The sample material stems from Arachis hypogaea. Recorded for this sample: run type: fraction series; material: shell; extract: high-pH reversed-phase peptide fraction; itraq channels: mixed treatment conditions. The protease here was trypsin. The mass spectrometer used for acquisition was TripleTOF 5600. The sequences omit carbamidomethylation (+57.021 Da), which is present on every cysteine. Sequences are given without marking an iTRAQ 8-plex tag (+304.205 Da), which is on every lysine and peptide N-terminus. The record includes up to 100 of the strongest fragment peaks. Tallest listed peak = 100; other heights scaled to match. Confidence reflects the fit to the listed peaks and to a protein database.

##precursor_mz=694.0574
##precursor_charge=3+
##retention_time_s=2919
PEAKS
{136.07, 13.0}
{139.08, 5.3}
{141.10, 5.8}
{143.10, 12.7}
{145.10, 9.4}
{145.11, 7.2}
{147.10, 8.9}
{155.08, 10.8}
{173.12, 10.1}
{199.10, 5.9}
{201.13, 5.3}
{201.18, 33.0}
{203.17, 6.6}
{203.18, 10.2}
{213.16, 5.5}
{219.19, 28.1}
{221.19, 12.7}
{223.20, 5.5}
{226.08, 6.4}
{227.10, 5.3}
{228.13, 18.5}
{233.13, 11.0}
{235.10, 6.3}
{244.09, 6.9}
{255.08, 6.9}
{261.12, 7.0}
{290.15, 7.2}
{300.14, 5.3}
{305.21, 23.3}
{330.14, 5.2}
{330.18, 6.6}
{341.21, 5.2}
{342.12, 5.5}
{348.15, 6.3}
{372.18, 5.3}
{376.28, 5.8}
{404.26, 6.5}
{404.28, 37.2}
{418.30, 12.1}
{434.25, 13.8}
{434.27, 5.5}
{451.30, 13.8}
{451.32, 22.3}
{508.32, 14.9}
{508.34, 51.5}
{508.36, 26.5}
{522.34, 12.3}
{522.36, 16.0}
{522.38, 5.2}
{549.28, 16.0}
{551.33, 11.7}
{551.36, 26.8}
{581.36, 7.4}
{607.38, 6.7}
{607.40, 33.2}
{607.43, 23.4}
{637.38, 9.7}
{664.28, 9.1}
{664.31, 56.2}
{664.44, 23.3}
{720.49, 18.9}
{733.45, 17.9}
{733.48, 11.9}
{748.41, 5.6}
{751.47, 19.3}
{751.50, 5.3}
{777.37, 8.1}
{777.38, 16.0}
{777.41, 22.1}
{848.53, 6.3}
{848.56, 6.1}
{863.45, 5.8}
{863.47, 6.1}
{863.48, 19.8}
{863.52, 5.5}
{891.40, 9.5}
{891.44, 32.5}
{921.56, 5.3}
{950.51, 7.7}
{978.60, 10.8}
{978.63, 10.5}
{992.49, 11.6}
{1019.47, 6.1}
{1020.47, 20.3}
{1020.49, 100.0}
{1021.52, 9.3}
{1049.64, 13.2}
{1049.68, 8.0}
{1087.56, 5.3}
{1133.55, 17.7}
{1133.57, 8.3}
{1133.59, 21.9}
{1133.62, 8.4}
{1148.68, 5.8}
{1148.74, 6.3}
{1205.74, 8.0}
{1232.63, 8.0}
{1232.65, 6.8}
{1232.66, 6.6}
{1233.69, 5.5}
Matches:
- EDDLNEIVQLVGK - near certain, 99%
Mods: only the fixed ones
Share of listed intensity explained: 24%
Cleavages seen: 12 of 12
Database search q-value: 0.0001
Species: Arachis hypogaea
Observed mass: 2079.150 Da
Residues the ladder does not order: none
Ions assigned: y_1 at 451.32, y_2 at 508.34, y_3 at 607.40, y_4 at 720.49, y_5 at 848.56, b_1 at 434.25, b_2 at 549.28, b_3 at 664.31, b_4 at 777.38, b_5 at 891.44, b_6 at 1020.47, b_7 at 1133.57, b_8 at 1232.63, y_7-NH3++ at 522.34, int IVQ at 341.21